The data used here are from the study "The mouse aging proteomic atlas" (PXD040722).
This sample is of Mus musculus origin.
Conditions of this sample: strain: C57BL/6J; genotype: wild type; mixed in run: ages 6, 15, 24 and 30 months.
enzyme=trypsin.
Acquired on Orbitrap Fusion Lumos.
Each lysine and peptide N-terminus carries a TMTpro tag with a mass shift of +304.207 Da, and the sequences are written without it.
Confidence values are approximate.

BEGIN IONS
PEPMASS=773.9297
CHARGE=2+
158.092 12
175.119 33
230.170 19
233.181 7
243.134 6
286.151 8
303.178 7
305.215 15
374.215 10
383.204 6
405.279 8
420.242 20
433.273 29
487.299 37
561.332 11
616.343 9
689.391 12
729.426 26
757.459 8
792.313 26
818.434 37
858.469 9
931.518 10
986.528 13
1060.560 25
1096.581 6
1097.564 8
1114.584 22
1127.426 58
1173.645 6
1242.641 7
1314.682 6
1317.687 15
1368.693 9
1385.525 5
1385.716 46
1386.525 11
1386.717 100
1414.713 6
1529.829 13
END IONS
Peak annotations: y1 = 175.119, y3 = 303.178, y4 = 374.215, y5 = 487.299, y6 = 616.343, y7 = 729.426, y8 = 858.469, y9 = 986.528, y10 = 1114.584, b1 = 433.273, b2 = 561.332, b3 = 689.391, b4 = 818.434, b5 = 931.518, b6 = 1060.560, b7 = 1173.645, y1-17 = 158.092, y3-17 = 286.151, y10-18 = 1096.581, y10-17 = 1097.564, a1 = 405.279, internal-EL = 243.134, intact tag = 305.215
Proposed sequence: QQQELELAGAR 0.99
Formula: C59[13C]7H112N18[15N]2O22 | Share of listed intensity explained: 50% | Backbone bonds with an ion: 9 of 10 | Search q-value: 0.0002 | Protein's organism: Mus musculus | Precursor neutral mass: 1545.845 Da | Order taken from the database: G9-A10